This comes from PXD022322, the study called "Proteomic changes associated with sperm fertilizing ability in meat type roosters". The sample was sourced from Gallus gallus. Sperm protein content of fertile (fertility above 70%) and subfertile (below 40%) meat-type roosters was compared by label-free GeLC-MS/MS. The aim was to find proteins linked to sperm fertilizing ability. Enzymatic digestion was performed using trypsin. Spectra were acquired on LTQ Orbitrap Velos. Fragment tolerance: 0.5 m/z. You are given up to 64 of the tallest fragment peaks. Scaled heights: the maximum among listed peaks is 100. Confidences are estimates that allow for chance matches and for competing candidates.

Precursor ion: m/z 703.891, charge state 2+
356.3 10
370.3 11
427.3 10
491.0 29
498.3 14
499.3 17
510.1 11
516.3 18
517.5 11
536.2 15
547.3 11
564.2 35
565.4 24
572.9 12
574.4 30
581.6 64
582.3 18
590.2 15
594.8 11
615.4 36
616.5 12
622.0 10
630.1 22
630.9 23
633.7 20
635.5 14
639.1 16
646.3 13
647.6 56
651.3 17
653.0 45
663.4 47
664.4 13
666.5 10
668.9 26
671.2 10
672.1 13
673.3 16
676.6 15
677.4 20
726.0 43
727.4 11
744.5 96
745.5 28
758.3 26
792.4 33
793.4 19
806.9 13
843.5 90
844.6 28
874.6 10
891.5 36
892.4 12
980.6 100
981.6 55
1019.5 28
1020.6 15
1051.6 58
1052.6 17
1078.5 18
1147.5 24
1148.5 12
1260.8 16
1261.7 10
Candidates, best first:
1. LNQAHVEVQQLK	near certain
Formula: C61H103N19O19; Monoisotopic mass: 1405.7678 Da; Intensity explained: 64%; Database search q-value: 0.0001; Species: Gallus gallus; Observed mass: 1405.767 Da; Order not shown by the fragments: N2-Q3
Ion assignments:
356.3: b3
370.3: y3-18
427.3: b4
491.0: y8^2
498.3: y4-18
499.3: y4-17
516.3: y4
536.2: a5
547.3: b5-17
564.2: b5
615.4: y5
616.5: y5+i
646.3: b6-17
647.6: y11^2
663.4: b6
664.4: b6+i
727.4: y6-17
744.5: y6
745.5: y6+i
792.4: b7
793.4: b7+i
843.5: y7
844.6: y7+i
891.5: b8
892.4: b8+i
980.6: y8
981.6: y8+i
1019.5: b9
1020.6: b9+i
1051.6: y9
1052.6: y9+i
1147.5: b10
1148.5: b10+i
1260.8: b11
1261.7: b11+i